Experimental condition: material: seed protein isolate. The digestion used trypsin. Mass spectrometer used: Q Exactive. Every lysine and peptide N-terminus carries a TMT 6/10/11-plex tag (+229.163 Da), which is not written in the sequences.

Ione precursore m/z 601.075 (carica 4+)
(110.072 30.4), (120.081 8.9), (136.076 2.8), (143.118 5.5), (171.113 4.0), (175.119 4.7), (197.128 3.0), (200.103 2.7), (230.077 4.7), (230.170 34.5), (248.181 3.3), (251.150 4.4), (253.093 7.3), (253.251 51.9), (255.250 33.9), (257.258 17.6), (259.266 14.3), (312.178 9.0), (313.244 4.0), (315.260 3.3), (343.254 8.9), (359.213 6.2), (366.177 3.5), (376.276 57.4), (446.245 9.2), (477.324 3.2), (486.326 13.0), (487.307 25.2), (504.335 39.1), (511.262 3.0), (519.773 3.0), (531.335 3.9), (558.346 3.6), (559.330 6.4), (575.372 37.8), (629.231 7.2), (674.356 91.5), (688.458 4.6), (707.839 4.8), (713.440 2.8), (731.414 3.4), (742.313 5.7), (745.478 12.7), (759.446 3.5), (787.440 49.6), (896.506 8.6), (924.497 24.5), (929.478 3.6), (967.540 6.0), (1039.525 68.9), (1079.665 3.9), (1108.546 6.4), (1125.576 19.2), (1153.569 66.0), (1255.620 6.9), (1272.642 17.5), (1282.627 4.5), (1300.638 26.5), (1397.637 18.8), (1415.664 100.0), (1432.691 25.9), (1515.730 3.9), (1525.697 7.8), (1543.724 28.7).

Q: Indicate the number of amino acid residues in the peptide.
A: 17 residues.

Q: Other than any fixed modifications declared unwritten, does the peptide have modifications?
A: Nope.

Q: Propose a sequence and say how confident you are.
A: ESIDLHDNFDQIGLAQK (prob. 0.99)

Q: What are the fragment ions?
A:
ion	m/z
y1	376.276
y2	504.335
y3	575.372
y4	688.458
y5	745.478
b1	359.213
b2	446.245
b3	559.330
b4	674.356
b5	787.440
b6	924.497
b7	1039.525
b8	1153.569
b9	1300.638
b10	1415.664
b11	1543.724
y2-18	486.326
y2-17	487.307
y3-17	558.346
b7-18^2	511.262
b9-18	1282.627
a3	531.335
a5	759.446
a6	896.506
a8	1125.576
a9	1272.642
a11	1515.730
int IG-28	143.118
int IG	171.113
int AQ	200.103
int DN	230.077
int LH	251.150
int HD	253.093
int DLH	366.177
Imm-H	110.072
Imm-F	120.081
tag ion	230.170

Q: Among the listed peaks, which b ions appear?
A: b1, b2, b3, b4, b5, b6, b7, b8, b9, b10 and b11.